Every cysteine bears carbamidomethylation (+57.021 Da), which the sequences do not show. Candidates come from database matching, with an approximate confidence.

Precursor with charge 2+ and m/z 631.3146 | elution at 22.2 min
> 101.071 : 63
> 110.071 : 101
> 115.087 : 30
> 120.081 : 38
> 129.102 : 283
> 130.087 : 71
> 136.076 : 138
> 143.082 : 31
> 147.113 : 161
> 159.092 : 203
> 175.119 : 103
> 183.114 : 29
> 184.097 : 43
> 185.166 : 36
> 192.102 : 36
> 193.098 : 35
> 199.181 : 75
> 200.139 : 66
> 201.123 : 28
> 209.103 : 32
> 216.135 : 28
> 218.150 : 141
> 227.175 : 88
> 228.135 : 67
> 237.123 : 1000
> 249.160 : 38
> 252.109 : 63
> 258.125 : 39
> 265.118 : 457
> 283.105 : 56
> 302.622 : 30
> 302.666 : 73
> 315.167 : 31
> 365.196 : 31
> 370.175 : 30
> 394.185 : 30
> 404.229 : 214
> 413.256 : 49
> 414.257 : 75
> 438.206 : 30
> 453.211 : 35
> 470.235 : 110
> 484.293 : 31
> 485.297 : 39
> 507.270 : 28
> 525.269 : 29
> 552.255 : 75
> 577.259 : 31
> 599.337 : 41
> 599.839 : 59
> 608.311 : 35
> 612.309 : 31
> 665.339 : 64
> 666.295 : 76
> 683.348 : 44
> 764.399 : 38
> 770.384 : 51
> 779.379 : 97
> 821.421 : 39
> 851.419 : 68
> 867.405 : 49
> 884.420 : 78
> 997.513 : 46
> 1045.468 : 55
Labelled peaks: 470.235 is y4, 612.309 is y6 +AA, 683.348 is y7 +A, 770.384 is y8 +S, 884.420 is y9 +N, 997.513 is y10 +I, 265.118 is b2 +TY, 201.123 is y2-18, 315.167 is y3-18, 453.211 is y4-17, 665.339 is y7-18, 237.123 is a2, 115.087 is int(AA-28), 143.082 is int(AA), 200.139 is int(IN-28), 209.103 is int(AH), 228.135 is int(IN), 252.109 is int(HN), 394.185 is int(AAHN), 110.071 is imm. H, 136.076 is imm. Y
Best candidate: TYINSAAAHNLS, near certain
Modified residues: none
Calculated mass: 1260.6099 Da
Error: +3.8 ppm
Cleavages seen: 6 of 11
Observed mass: 1260.615 Da
Peptide ends: one end was not made by the enzyme
Residues the ladder does not order: T1-Y2, H9-S12

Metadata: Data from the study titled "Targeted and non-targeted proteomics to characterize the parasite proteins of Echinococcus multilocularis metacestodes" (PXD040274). organism=Echinococcus multilocularis. Conditions of this sample: material: metacestode vesicle tissue; method: nanoLC C18, Q Exactive, data-dependent label-free. The peptides result from digestion with trypsin. Peptides were fragmented with HCD.